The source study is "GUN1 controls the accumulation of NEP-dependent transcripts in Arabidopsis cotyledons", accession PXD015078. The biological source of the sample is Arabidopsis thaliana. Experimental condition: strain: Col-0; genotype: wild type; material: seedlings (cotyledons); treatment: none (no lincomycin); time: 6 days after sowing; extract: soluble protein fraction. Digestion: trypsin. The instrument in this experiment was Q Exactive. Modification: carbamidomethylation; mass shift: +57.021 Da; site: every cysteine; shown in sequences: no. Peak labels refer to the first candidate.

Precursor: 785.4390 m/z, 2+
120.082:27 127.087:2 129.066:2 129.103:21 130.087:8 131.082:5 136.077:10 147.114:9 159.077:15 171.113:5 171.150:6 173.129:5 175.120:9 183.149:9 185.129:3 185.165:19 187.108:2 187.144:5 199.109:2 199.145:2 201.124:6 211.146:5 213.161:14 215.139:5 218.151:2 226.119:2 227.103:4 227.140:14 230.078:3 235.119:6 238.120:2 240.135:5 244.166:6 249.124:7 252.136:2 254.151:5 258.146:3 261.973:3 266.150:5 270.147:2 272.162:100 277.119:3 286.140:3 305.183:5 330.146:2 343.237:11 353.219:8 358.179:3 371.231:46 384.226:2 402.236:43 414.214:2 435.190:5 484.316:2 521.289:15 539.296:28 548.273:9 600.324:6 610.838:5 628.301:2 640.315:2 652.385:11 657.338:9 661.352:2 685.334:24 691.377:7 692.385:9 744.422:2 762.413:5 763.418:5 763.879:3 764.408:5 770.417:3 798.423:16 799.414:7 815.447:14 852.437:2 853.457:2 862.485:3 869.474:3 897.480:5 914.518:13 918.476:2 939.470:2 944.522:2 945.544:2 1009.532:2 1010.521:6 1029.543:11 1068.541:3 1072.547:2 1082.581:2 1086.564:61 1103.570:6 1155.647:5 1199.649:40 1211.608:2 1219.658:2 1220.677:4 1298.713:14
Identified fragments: 147.114 -> y1 +K, 218.151 -> y2 +A, 305.183 -> y3 +S, 402.236 -> y4 +P, 539.296 -> y5 +H, 652.385 -> y6 +I, 815.447 -> y7 +Y, 914.518 -> y8 +V, 1029.543 -> y9 +D, 1086.564 -> y10 +G, 1199.649 -> y11 +I, 600.324 -> y11++, 1298.713 -> y12 +V, 159.077 -> b2 +SA, 272.162 -> b3 +I, 371.231 -> b4 +V, 484.316 -> b5 +I, 129.103 -> y1-H2O, 130.087 -> y1-NH3, 201.124 -> y2-NH3, 384.226 -> y4-H2O, 521.289 -> y5-H2O, 798.423 -> y7-NH3, 897.480 -> y8-NH3, 1068.541 -> y10-H2O, 254.151 -> b3-H2O, 353.219 -> b4-H2O, 131.082 -> a2, 244.166 -> a3, 343.237 -> a4, 171.113 -> int(IG), 185.129 -> int(AI), 185.165 -> int(IV-CO), 213.161 -> int(IV), 235.119 -> int(HP), 286.140 -> int(IGD), 414.214 -> int(YIH), 435.190 -> int(GDVY), 136.077 -> imm. Y
ID: SAIVIGDVYIHPSAK
ID confidence: very strong, 99%
Modifications: none
Calculated mass: 1568.8562 Da
Error: +4.6 ppm
Explained intensity: 67%
Backbone bonds with an ion: 13 of 14
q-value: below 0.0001
Residues whose order the peaks leave open: S1-A2